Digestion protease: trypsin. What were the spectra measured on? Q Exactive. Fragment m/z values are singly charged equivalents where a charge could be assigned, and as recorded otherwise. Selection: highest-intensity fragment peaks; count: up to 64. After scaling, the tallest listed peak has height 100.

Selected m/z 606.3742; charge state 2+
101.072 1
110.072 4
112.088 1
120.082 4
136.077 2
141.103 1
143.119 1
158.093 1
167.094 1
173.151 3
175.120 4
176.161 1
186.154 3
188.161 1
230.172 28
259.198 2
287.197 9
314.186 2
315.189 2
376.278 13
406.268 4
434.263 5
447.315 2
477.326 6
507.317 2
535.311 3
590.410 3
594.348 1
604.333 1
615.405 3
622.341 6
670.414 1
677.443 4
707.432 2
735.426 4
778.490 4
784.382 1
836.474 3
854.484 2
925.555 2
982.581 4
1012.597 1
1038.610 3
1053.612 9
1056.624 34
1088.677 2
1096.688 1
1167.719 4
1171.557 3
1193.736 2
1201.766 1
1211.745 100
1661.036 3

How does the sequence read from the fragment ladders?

The precursor m/z of 606.3742 at charge 2+ translates to a neutral mass of 1210.734 Da.

With water plus a proton (19.018) as the starting point, the y ladder from the C-terminus reads:
y1 376.278: +357.260 = K(+229.16)
y2 477.326: +101.048 = T
y3 590.410: +113.084 = L/I
y4 677.443: +87.033 = S
y5 778.490: +101.047 = T
y6 925.555: +147.065 = F
From the final y ion to the full peptide (MH+): 286.19 = G with the terminal +229.16

b series, N-terminal end first, starting from the mass of a proton (1.007):
b2 434.263: +433.256 = a gap consistent with F + G, after taking off the terminal +229.16
b3 535.311: +101.048 = T
b4 622.341: +87.030 = S
b5 735.426: +113.085 = L/I
b6 836.474: +101.048 = T
Taking water and the last b ion from MH+ leaves 357.26 = K(+229.16)

The peptide assignment is (+229.16)-GFTSLTK(+229.16), for which the calculated mass is 1210.733 Da. The steps do not tell L from I, so the letters chosen there are not shown by the ladders.

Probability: 99%
Annotated peaks:
y1 +K(+229.16)	376.278
y2 +T	477.326
y3 +L	590.410
y4 +S	677.443
y5 +T	778.490
y6 +F	925.555
b2 +(+229.16)-GF	434.263
b3 +T	535.311
b4 +S	622.341
b5 +L	735.426
b6 +T	836.474
b4-H2O	604.333
a1	259.198
a2	406.268
a3	507.317
a4	594.348
a5	707.432
precursor	1211.745
immonium F	120.082
intact tag	230.172